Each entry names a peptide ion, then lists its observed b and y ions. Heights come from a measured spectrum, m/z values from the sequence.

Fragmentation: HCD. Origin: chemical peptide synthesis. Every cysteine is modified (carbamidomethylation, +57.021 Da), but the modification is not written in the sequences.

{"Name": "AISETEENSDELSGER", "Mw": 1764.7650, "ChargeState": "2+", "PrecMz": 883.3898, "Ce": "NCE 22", "msms": {"175.119": [11, "y1"], "185.128": [16, "b2"], "272.160": [11, "b3"], "361.183": [26, "y3"], "401.203": [11, "b4"], "448.215": [42, "y4"], "502.251": [16, "b5"], "561.299": [21, "y5"], "631.293": [16, "b6"], "683.292": [11, "y12(2+)"], "690.342": [11, "y6"], "747.813": [11, "y13(2+)"], "760.336": [16, "b7"], "791.329": [84, "y14(2+)"], "805.369": [21, "y7"], "874.379": [100, "b8"], "892.401": [32, "y8"], "961.411": [5, "b9"], "1006.444": [42, "y9"], "1135.486": [47, "y10"], "1205.480": [11, "b11"], "1264.529": [32, "y11"], "1318.564": [11, "b12"], "1365.576": [32, "y12"], "1494.619": [5, "y13"], "1581.651": [21, "y14"]}}

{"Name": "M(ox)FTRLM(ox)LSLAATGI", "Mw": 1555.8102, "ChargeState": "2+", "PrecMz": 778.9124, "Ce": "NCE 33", "msms": {"132.102": [26, "y1"], "189.123": [48, "y2"], "290.171": [52, "y3"], "295.111": [9, "b2"], "361.208": [9, "y4"], "432.245": [6, "y5"], "463.235": [45, "b7(2+)"], "506.751": [100, "b8(2+)"], "552.260": [8, "b4"], "563.293": [24, "b9(2+)"], "598.812": [35, "b10(2+)"], "665.344": [12, "b5"], "812.379": [23, "b6"], "925.463": [21, "b7"], "1012.495": [45, "b8"], "1125.579": [35, "b9"], "1196.617": [32, "b10"], "1267.654": [26, "b11"], "1425.723": [6, "b13"]}}

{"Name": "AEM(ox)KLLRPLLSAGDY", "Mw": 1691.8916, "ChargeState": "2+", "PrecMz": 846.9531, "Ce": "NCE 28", "msms": {"182.081": [19, "y1"], "201.087": [9, "b2"], "297.108": [16, "y2"], "348.122": [16, "b3"], "354.130": [8, "y3"], "425.167": [8, "y4"], "429.747": [2, "b7(2+)"], "476.217": [10, "b4"], "512.199": [20, "y5"], "534.815": [5, "b9(2+)"], "589.301": [19, "b5"], "591.357": [17, "b10(2+)"], "625.283": [9, "y6"], "634.873": [21, "b11(2+)"], "670.392": [30, "b12(2+)"], "673.396": [3, "y12(2+)"], "698.903": [18, "b13(2+)"], "702.385": [12, "b6"], "746.913": [32, "y13(2+)"], "756.416": [100, "b14(2+)"], "811.435": [5, "y14(2+)"], "835.420": [28, "y8"], "858.487": [34, "b7"], "991.521": [31, "y9"], "1068.623": [12, "b9"], "1104.605": [36, "y10"], "1181.708": [22, "b10"], "1217.689": [31, "y11"], "1268.740": [6, "b11"], "1339.777": [4, "b12"], "1345.784": [10, "y12"], "1396.798": [4, "b13"], "1511.825": [3, "b14"]}}

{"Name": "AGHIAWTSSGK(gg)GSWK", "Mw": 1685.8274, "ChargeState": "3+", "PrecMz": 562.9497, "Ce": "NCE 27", "msms": {"129.066": [5, "b2"], "147.113": [39, "y1"], "266.125": [51, "b3"], "318.666": [18, "b6(2+)"], "333.192": [13, "y2"], "360.195": [20, "y5(2+)"], "369.190": [24, "b7(2+)"], "379.209": [42, "b4"], "388.706": [23, "y6(2+)"], "412.706": [4, "b8(2+)"], "420.224": [13, "y3"], "432.222": [39, "y7(2+)"], "450.246": [51, "b5"], "456.222": [4, "b9(2+)"], "475.738": [39, "y8(2+)"], "477.246": [69, "y4"], "526.262": [17, "y9(2+)"], "605.802": [11, "b11(2+)"], "619.302": [13, "y10(2+)"], "636.325": [70, "b6"], "654.820": [18, "y11(2+)"], "711.362": [13, "y12(2+)"], "719.383": [47, "y5"], "737.373": [38, "b7"], "770.868": [10, "b14(2+)"], "776.405": [91, "y6"], "824.405": [14, "b8"], "863.437": [100, "y7"], "950.469": [97, "y8"], "1051.517": [22, "y9"]}}

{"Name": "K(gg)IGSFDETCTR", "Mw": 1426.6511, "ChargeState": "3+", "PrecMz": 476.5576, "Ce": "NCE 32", "msms": {"175.119": [20, "y1"], "218.602": [4, "y3(2+)"], "269.126": [10, "y4(2+)"], "276.167": [26, "y2"], "356.229": [15, "b2"], "413.251": [9, "b3"], "436.197": [82, "y3"], "500.283": [25, "b4"], "537.245": [100, "y4"], "647.351": [18, "b5"], "666.288": [51, "y5"], "762.378": [21, "b6"], "781.315": [29, "y6"], "891.421": [6, "b7"]}}

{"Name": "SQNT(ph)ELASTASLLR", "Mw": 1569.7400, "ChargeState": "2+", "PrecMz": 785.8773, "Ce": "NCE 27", "msms": {"175.119": [11, "y1"], "216.098": [29, "b2"], "288.203": [8, "y2"], "330.141": [6, "b3"], "401.287": [5, "y3"], "488.319": [9, "y4"], "559.356": [11, "y5"], "640.197": [12, "b5"], "660.404": [13, "y6"], "747.436": [52, "y7"], "753.281": [6, "b6"], "818.473": [100, "y8"], "931.557": [45, "y9"], "1060.600": [11, "y10"], "1241.614": [3, "y11"], "1355.657": [7, "y12"]}}

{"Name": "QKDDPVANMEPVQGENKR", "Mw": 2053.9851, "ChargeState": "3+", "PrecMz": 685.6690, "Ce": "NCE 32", "msms": {"175.119": [9, "y1"], "366.193": [4, "y6(2+)"], "372.188": [3, "b3"], "377.690": [2, "b7(2+)"], "415.728": [1, "y7(2+)"], "417.257": [4, "y3"], "434.712": [6, "b8(2+)"], "464.254": [44, "y8(2+)"], "487.215": [4, "b4"], "528.775": [3, "y9(2+)"], "546.299": [3, "y4"], "594.296": [4, "y10(2+)"], "603.321": [26, "y5"], "613.280": [1, "b11(2+)"], "651.317": [4, "y11(2+)"], "683.336": [3, "b6"], "686.836": [7, "y12(2+)"], "731.379": [34, "y6"], "736.370": [4, "y13(2+)"], "754.373": [4, "b7"], "784.896": [20, "y14(2+)"], "830.448": [9, "y7"], "842.410": [4, "y15(2+)"], "868.416": [8, "b8"], "899.923": [7, "y16(2+)"], "927.501": [100, "y8"], "999.456": [2, "b9"], "1056.543": [14, "y9"], "1128.499": [5, "b10"], "1187.584": [3, "y10"], "1301.627": [4, "y11"], "1372.664": [2, "y12"]}}

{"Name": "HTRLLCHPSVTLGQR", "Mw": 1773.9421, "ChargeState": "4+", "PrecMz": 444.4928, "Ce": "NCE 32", "msms": {"175.119": [18, "y1"], "198.111": [1, "b3(2+)"], "303.178": [5, "y2"], "306.829": [5, "b7(3+)"], "311.195": [1, "b5(2+)"], "339.180": [1, "b8(3+)"], "360.199": [86, "y3"], "368.191": [32, "b9(3+)"], "391.211": [17, "b6(2+)"], "395.215": [6, "b3"], "423.224": [3, "y11(3+)"], "429.246": [13, "y8(2+)"], "434.896": [3, "b11(3+)"], "459.740": [65, "b7(2+)"], "473.283": [61, "y4"], "508.266": [4, "b8(2+)"], "546.635": [3, "y14(3+)"], "551.782": [19, "b9(2+)"], "574.331": [100, "y5"], "601.317": [4, "b10(2+)"], "621.383": [7, "b5"], "634.332": [4, "y11(2+)"], "651.840": [3, "b11(2+)"], "673.399": [45, "y6"], "760.431": [38, "y7"], "781.414": [25, "b6"], "857.484": [5, "y8"], "918.473": [16, "b7"]}}

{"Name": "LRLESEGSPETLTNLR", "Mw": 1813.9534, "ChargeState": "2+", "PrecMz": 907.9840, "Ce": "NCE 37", "msms": {"175.119": [100, "y1"], "270.192": [47, "b2"], "288.203": [20, "y2"], "383.277": [7, "b3"], "402.246": [13, "y3"], "503.294": [20, "y4"], "512.319": [47, "b4"], "549.775": [13, "b10(2+)"], "599.351": [13, "b5"], "600.299": [13, "b11(2+)"], "616.378": [13, "y5"], "717.425": [53, "y6"], "728.394": [40, "b6"], "785.415": [20, "b7"], "846.468": [7, "y7"], "851.442": [13, "y15(2+)"], "872.447": [73, "b8"], "943.521": [100, "y8"], "1030.553": [20, "y9"], "1087.574": [93, "y10"], "1098.543": [53, "b10"], "1199.590": [33, "b11"], "1216.617": [27, "y11"], "1303.649": [80, "y12"], "1312.674": [20, "b12"], "1413.722": [7, "b13"], "1432.691": [40, "y13"], "1527.765": [27, "b14"], "1545.776": [53, "y14"]}}

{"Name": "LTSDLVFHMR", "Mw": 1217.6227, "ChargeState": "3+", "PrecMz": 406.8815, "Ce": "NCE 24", "msms": {"175.119": [8, "y1"], "215.139": [19, "b2"], "222.113": [3, "y3(2+)"], "295.647": [7, "y4(2+)"], "306.159": [13, "y2"], "345.181": [10, "y5(2+)"], "401.723": [23, "y6(2+)"], "417.198": [11, "b4"], "443.218": [31, "y3"], "459.237": [17, "y7(2+)"], "502.753": [73, "y8(2+)"], "522.763": [2, "b9(2+)"], "530.282": [1, "b5"], "553.277": [62, "y9(2+)"], "590.287": [100, "y4"], "689.355": [51, "y5"], "802.439": [16, "y6"], "917.466": [16, "y7"], "1004.498": [3, "y8"]}}

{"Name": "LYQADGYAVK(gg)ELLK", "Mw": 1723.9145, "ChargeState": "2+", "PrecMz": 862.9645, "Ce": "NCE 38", "msms": {"147.113": [39, "y1"], "260.197": [38, "y2"], "277.155": [56, "b2"], "373.281": [26, "y3"], "405.213": [39, "b3"], "476.250": [6, "b4"], "502.324": [53, "y4"], "591.277": [5, "b5"], "744.461": [100, "y5"], "843.530": [48, "y6"], "882.399": [4, "b8"], "914.567": [71, "y7"], "1077.630": [17, "y8"], "1134.652": [41, "y9"], "1249.679": [35, "y10"], "1320.716": [42, "y11"], "1448.774": [5, "y12"]}}

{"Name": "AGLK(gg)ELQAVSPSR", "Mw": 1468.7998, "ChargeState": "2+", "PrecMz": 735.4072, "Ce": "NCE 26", "msms": {"175.119": [9, "y1"], "359.204": [42, "y3"], "446.236": [100, "y4"], "484.288": [28, "b4"], "545.304": [25, "y5"], "613.330": [20, "b5"], "614.836": [42, "y10(2+)"], "616.341": [47, "y6"], "671.378": [25, "y11(2+)"], "699.889": [5, "y12(2+)"], "726.414": [51, "b6"], "744.400": [41, "y7"], "854.473": [20, "b7"], "857.484": [37, "y8"], "925.510": [17, "b8"], "986.527": [67, "y9"], "1024.579": [55, "b9"], "1111.611": [22, "b10"], "1228.664": [10, "y10"]}}